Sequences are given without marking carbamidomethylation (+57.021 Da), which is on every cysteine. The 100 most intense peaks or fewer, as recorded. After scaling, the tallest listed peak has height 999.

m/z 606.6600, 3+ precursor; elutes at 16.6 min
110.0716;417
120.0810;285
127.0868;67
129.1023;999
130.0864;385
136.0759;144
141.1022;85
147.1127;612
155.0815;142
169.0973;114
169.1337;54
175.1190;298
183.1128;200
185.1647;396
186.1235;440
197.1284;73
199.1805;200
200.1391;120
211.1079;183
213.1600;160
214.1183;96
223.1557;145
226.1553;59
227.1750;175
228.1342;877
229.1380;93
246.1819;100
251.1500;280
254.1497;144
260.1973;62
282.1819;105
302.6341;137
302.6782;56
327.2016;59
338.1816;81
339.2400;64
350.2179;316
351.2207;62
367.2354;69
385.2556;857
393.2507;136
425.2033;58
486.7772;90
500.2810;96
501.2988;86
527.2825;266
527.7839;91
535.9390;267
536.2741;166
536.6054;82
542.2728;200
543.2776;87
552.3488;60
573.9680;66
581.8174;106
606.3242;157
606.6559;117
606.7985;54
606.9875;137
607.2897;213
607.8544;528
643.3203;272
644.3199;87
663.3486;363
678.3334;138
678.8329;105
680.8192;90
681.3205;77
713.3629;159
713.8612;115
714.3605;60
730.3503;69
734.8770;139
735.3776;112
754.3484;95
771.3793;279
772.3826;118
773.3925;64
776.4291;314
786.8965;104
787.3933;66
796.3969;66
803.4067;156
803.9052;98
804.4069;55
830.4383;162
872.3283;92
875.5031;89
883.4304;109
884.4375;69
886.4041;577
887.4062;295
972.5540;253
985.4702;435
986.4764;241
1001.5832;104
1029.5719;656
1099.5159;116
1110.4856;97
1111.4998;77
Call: VLHLKGDRQ[Deamidated]DFDFVK
Confidence in the match: highly likely
Modifications: deamidation on Q9
Formula: C83H128N22O24
Monoisotopic mass: 1816.9472 Da
Precursor mass error: +6.0 ppm
Explained intensity: 32%
Cleavages seen: 6 of 14
Protein match: NAD-dependent epimerase/dehydratase domain-containing protein (LOC100821428, I1IIN2)
Position in protein: 109-123
Organism: Brachypodium distachyon
Labelled peaks: 110.07 imm. H, 120.08 imm. F, 129.10 y1-H2O, 130.09 y1-NH3, 147.11 y1, 185.16 a2, 197.13 y3 2+, 213.16 b2, 246.18 y2, 350.22 b3, 351.22 b3 isotope, 393.25 y3, 535.94 y13 3+, 536.27 y13 3+ isotope, 536.61 y13 3+ 2nd isotope, 606.66 prec 3+, 606.99 prec 3+ isotope, 678.33 y11 2+, 678.83 y11 2+ isotope, 713.36 b12 2+, 713.86 b12 2+ isotope, 714.36 b12 2+ 2nd isotope, 734.88 y12 2+, 735.38 y12 2+ isotope, 786.90 b13 2+, 787.39 b13 2+ isotope, 803.41 y13 2+, 803.91 y13 2+ isotope, 804.41 y13 2+ 2nd isotope

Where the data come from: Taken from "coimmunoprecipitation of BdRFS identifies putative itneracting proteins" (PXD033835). organism=Brachypodium distachyon. Sample details: material: leaf; health: healthy; extract: co-immunoprecipitation eluate, in-gel trypsin digest. Proteins were subjected to digestion with trypsin. Note that the data were acquired on Q Exactive HF with HCD fragmentation.